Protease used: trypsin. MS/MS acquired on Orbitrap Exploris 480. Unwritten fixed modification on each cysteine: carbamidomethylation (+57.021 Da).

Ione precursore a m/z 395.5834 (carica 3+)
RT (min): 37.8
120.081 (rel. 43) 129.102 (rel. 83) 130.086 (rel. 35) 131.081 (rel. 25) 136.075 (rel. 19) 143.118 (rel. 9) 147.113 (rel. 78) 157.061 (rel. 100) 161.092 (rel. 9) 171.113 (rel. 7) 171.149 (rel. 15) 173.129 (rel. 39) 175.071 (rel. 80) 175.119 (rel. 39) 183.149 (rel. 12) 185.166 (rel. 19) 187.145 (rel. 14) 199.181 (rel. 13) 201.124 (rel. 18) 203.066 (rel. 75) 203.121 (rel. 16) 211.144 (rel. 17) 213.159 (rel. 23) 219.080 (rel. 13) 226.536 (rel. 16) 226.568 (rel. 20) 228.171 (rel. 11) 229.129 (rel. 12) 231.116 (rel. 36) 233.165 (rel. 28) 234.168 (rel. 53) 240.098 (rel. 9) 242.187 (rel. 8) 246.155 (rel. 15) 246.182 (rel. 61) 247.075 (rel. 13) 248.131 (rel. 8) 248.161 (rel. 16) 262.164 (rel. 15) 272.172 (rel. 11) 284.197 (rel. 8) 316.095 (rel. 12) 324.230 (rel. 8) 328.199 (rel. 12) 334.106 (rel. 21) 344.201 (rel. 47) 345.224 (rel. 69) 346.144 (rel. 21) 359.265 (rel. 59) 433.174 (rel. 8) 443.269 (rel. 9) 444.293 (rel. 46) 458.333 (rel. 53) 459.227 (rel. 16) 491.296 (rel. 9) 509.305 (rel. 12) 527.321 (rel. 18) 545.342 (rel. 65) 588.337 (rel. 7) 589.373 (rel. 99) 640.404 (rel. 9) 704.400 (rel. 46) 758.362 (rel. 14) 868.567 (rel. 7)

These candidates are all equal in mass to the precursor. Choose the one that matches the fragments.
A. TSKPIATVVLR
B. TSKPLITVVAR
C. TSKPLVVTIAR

Option: B; peptide: TSKPLITVVAR. Ion types: b and y; matched: 3 for A, 8 for B and 4 for C.

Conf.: 0.99
Marked peaks: 175.119 is y1; 246.155 is y2; 345.224 is y3; 444.293 is y4; 545.342 is y5; 868.567 is y8; 527.321 is b5; 640.404 is b6; 229.129 is y2-NH3; 328.199 is y3-NH3; 509.305 is b5-H2O; 161.092 is a2